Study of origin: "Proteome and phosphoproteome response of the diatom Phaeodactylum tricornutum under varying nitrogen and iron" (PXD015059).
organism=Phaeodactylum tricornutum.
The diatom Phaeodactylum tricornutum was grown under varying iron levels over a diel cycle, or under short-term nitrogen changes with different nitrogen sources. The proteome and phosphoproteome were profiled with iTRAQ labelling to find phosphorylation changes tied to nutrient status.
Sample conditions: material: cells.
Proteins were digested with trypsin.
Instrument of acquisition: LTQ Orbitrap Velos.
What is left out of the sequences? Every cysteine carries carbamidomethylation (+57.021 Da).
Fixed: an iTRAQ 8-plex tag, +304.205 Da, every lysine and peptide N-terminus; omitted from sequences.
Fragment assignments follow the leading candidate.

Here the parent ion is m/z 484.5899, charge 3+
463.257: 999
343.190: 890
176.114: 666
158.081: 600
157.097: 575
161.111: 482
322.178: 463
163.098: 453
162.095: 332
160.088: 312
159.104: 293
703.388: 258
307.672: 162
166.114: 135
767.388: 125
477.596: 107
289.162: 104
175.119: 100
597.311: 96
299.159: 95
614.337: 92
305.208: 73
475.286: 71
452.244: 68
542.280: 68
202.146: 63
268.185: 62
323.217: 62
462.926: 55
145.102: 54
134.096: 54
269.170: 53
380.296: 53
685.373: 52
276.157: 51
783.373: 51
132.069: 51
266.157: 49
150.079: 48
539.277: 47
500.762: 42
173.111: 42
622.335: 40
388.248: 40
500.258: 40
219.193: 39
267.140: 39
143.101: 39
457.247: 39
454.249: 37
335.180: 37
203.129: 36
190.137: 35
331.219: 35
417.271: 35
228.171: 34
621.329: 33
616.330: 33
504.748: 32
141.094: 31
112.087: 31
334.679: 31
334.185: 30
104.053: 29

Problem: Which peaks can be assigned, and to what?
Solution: 104.05 is immonium M, 112.09 is immonium R-NH3, 166.11 is y2 2+, 175.12 is y1, 299.16 is y5-NH3 2+, 307.67 is y5 2+, 331.22 is y2, 334.19 is y6-H2O 2+, 334.68 is y6-NH3 2+, 343.19 is y6 2+, 452.24 is b1, 457.25 is y8 2+, 463.26 is parent-CH4SO 3+, 500.26 is y4-NH3, 500.76 is y9 2+, 539.28 is b2, 597.31 is y5-NH3, 614.34 is y5, 685.37 is y6, 703.39 is b4-CH4SO, 767.39 is b4, 783.37 is y7-NH3

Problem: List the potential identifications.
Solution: M[Oxidation]SIDAPGERR
Estimated confidence: 99%
Also possible: none in contention